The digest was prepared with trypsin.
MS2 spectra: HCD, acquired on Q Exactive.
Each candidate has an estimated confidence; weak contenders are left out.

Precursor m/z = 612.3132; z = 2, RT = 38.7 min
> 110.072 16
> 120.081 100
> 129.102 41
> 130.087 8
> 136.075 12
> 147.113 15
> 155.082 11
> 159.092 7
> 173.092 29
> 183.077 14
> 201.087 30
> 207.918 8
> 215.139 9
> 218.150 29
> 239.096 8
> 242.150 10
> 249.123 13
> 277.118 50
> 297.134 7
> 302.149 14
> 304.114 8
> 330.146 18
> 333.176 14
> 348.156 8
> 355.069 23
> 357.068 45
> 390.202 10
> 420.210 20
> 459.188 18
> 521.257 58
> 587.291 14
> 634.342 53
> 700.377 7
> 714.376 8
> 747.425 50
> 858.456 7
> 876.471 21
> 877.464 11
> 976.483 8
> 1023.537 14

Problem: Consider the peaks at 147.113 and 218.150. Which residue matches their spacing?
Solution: A difference of 71.037 is observed; it matches alanine (A), residue mass 71.037.

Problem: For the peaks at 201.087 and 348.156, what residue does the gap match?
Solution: Observed difference: 147.069. Matching residue: phenylalanine (F). Residue mass: 147.068.

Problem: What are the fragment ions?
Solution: imm. F (120.08) | y1-H2O (129.10) | y1-NH3 (130.09) | y1 (147.11) | a2 (173.09) | b2-H2O (183.08) | b2 (201.09) | internal-IT (215.14) | y2 (218.15) | internal-FE-CO (249.12) | internal-FE (277.12) | internal-TSD (304.11) | b3-H2O (330.15) | y3 (333.18) | b3 (348.16) | internal-FEL (390.20) | y4 (420.21) | b4-H2O (459.19) | y5 (521.26) | y6 (634.34) | y7 (747.43) | y8-H2O (858.46) | y8 (876.47) | y9 (1023.54)

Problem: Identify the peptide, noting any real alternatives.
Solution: EAFELITSDAK
Match probability: 99%

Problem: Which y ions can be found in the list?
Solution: y1, y2, y3, y4, y5, y6, y7, y8 and y9.

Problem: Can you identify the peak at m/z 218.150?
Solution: The signal at m/z 218.150 is annotated y2: the last 2 residues (AK), charge 1+.

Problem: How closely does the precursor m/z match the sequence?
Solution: m/z calculated: 612.3113. Resulting error: +3.0 ppm.

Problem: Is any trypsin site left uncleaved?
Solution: Zero missed sites.